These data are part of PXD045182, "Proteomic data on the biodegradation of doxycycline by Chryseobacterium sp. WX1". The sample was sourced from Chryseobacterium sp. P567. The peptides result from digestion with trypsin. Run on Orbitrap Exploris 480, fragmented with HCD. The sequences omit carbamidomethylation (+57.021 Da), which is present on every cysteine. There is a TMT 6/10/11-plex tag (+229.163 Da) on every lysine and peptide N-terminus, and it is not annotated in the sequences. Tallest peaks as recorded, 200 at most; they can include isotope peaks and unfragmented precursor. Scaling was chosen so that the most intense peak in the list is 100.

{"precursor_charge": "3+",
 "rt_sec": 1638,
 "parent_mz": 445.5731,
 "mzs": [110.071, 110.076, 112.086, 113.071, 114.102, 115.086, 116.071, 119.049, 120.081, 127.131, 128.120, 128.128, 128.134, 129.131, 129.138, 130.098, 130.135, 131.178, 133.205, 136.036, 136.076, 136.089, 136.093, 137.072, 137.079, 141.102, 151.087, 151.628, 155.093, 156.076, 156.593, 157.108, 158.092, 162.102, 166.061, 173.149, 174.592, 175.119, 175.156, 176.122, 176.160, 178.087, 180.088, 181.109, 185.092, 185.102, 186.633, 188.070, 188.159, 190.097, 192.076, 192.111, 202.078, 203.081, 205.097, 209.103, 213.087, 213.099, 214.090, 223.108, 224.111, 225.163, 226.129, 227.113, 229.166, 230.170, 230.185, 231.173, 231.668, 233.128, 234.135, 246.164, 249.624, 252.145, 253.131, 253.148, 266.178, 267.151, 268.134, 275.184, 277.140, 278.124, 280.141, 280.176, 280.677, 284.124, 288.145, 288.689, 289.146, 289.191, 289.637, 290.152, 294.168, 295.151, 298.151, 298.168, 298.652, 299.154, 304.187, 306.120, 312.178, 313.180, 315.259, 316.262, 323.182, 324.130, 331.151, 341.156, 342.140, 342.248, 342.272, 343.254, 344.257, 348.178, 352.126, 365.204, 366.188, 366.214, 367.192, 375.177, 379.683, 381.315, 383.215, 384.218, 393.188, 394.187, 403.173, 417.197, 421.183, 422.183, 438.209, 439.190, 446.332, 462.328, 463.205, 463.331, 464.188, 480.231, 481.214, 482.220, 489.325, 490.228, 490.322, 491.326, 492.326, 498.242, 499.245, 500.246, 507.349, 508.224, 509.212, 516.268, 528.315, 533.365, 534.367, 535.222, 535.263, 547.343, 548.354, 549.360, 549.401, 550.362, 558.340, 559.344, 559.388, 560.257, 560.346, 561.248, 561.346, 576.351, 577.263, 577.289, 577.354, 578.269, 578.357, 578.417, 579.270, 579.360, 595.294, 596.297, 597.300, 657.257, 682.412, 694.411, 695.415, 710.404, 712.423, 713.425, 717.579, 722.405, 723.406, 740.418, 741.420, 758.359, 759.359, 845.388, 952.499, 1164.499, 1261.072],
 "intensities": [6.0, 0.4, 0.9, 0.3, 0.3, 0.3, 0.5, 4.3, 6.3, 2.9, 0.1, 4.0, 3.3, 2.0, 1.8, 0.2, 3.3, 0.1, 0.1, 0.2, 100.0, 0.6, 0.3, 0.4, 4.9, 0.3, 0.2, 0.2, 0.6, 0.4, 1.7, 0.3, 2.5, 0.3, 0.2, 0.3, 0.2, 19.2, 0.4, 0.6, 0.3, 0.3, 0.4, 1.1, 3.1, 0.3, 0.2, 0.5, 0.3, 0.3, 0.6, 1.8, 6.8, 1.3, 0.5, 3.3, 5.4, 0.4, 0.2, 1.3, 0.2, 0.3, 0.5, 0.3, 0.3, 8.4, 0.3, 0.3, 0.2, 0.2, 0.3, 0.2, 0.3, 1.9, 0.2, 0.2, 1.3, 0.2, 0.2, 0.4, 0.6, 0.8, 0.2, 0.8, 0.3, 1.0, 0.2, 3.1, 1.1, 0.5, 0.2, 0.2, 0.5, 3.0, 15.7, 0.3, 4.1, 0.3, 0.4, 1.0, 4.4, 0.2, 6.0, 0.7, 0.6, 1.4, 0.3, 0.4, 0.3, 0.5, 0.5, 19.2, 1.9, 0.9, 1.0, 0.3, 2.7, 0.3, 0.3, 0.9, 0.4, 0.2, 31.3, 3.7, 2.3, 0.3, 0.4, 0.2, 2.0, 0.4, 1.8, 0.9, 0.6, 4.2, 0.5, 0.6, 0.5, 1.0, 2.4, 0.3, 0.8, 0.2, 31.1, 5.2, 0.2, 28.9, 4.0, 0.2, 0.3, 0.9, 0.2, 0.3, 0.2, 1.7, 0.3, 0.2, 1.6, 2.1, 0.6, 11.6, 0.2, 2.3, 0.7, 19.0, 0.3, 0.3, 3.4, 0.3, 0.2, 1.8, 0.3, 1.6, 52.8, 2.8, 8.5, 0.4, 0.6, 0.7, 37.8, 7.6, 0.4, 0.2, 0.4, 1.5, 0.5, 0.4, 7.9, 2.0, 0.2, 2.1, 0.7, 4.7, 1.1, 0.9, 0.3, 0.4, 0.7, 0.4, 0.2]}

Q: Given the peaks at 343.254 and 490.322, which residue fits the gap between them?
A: The separation is 147.068, consistent with phenylalanine (F) at residue mass 147.068.

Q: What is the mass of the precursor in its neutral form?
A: 1333.697 Da; that is (m/z − 1.00728) times 3.

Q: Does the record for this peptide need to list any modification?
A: No modifications to list.

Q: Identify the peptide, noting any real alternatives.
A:
1. LFSYPDAHR, near certain

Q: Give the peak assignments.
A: 110.071 [Imm-H]; 112.086 [Imm-R-17]; 120.081 [Imm-F]; 127.131 [reporter ion]; 128.128 [reporter ion]; 128.134 [reporter ion]; 129.131 [reporter ion]; 129.138 [reporter ion]; 130.135 [reporter ion]; 136.076 [Imm-Y]; 156.593 [y2^2+]; 157.108 [y1-18]; 158.092 [y1-17]; 175.119 [y1]; 176.122 [y1 isotope]; 181.109 [AH-28 internal]; 185.092 [PD-28 internal]; 192.111 [y3^2+]; 209.103 [AH internal]; 213.087 [PD internal]; 214.090 [PD internal isotope]; 230.170 [tag ion]; 231.173 [tag ion isotope]; 249.624 [y4^2+]; 284.124 [PDA internal]; 289.146 [y5-18^2+]; 289.637 [y5-17^2+]; 294.168 [y2-18]; 295.151 [y2-17]; 298.151 [y5^2+]; 298.652 [y5^2+ isotope]; 299.154 [y5^2+ 2nd isotope]; 312.178 [y2]; 313.180 [y2 isotope]; 315.259 [a1]; 316.262 [a1 isotope]; 324.130 [DAH internal]; 343.254 [b1]; 344.257 [b1 isotope]; 365.204 [y3-18]; 366.188 [y3-17]; 367.192 [y3-17 isotope]; 379.683 [y6^2+]; 383.215 [y3]; 384.218 [y3 isotope]; 421.183 [PDAH internal]; 422.183 [PDAH internal isotope]; 462.328 [a2]; 463.331 [a2 isotope]; 480.231 [y4-18]; 481.214 [y4-17]; 482.220 [y4-17 isotope]; 490.322 [b2]; 491.326 [b2 isotope]; 492.326 [b2 2nd isotope]; 498.242 [y4]; 499.245 [y4 isotope]; 500.246 [y4 2nd isotope]; 549.360 [a3]; 550.362 [a3 isotope]; 559.344 [b3-18]; 560.346 [b3-18 isotope]; 561.346 [b3-18 2nd isotope]; 577.289 [y5-18]; 577.354 [b3]; 578.269 [y5-17]; 578.357 [b3 isotope]; 579.270 [y5-17 isotope]; 579.360 [b3 2nd isotope]; 595.294 [y5]; 596.297 [y5 isotope]; 597.300 [y5 2nd isotope]; 712.423 [a4]; 713.425 [a4 isotope]; 722.405 [b4-18]; 723.406 [b4-18 isotope]; 740.418 [b4]; 741.420 [b4 isotope]; 758.359 [y6]; 759.359 [y6 isotope]; 845.388 [y7]; 952.499 [b6]

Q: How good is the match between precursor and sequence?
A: Calculated m/z: 445.5733; error: -0.5 ppm.

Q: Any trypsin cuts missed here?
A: No site was missed.